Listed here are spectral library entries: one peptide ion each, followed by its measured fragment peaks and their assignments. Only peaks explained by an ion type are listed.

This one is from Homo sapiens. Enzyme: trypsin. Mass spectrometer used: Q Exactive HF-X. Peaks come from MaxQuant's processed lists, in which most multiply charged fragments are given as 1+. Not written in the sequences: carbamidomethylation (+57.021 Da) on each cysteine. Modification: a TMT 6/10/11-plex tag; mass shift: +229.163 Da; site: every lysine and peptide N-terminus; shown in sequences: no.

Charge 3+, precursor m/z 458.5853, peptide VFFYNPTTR
112.087	2	immonium R-17
120.081	38	immonium F
136.076	100	immonium Y
158.093	6	y1-17
171.113	3	int PT-28
175.119	19	y1
181.098	2	int PT-18
185.093	1	int TT-18
199.108	3	int PT
203.103	2	int TT
212.104	1	int NP
230.171	25	cleaved tag
237.638	10	y4^2+
259.141	6	y2-17
276.167	8	y2
278.114	3	int YN
301.245	18	a1
329.240	47	b1
359.204	2	y3-18
360.189	2	y3-17
377.215	15	y3
448.313	10	a2
456.258	6	y4-18
474.268	47	y4
476.308	77	b2
571.285	3	y5-17
588.312	11	y5
595.382	21	a3
623.377	47	b3
751.376	2	y6
758.446	5	a4
786.441	5	b4
How sure: very strong, 99%

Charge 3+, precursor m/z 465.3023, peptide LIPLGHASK
110.072	100	immonium H
167.093	11	int GH-28
181.109	4	int HA-28
183.150	3	int IP-28
195.088	9	int GH
209.104	7	int HA
211.145	2	int IP
230.171	59	cleaved tag
266.126	2	int GHA
268.166	2	int PLG
315.260	12	a1
327.201	2	y4-18^2+
343.255	46	b1
364.717	2	y5^2+
376.277	17	y1
428.344	10	a2
430.782	2	b6^2+
456.340	82	b2
463.309	41	y2
516.336	3	y3-18
534.346	48	y3
553.393	7	b3
638.483	6	a4
666.477	13	b4
671.406	12	y4
723.499	30	b5
728.426	5	y5
938.566	3	y7
How sure: very strong, 99%